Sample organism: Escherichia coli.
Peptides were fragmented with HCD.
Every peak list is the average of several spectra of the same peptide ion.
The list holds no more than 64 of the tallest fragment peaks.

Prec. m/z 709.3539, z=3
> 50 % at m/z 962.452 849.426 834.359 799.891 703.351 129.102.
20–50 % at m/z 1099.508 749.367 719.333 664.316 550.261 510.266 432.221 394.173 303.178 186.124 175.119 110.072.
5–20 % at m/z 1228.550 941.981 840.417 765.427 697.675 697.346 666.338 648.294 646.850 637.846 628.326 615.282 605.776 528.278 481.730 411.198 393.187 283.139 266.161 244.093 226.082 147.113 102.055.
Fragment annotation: y15 2+ 849.426 | y7 834.359 | y14 2+ 799.891 | precursor-H2O 3+ 703.351 | y8 962.452 | y9 2+ 550.261 | y2 303.178 | y13 2+ 749.367 | y6 719.333 | imm H 110.072 | GK internal 186.124 | y3 432.221 | b5-H2O 510.266 | y1 175.119 | y9 1099.508 | y11 2+ 664.316 | b2-H2O 226.082 | y17 2+ 941.981 | y10 1228.550 | HK internal 266.161 | b5 528.278 | y5 648.294 | y15-H2O 2+ 840.417 | y8 2+ 481.730 | b12-H2O 2+ 637.846 | y17 3+ 628.326 | y10-H2O 2+ 605.776 | y18 3+ 666.338 | a1 102.055 | b4-H2O 411.198 | b2 244.093 | b12 2+ 646.850
Candidate: ENGKVTGIVEHKDATDEQR
Chance of being right: 99%
Mods: none; Elemental formula: C87H144N28O34; Calculated monoisotopic mass: 2125.0400 Da; Explained intensity: 85%; Backbone bonds with an ion: 15 of 18; Protein match: Bifunctional protein GlmU (glmU, P0ACC7); Location: 145-163; Organism: Escherichia coli; Residues whose order the peaks leave open: G3-K4, G7-I8, T15-D16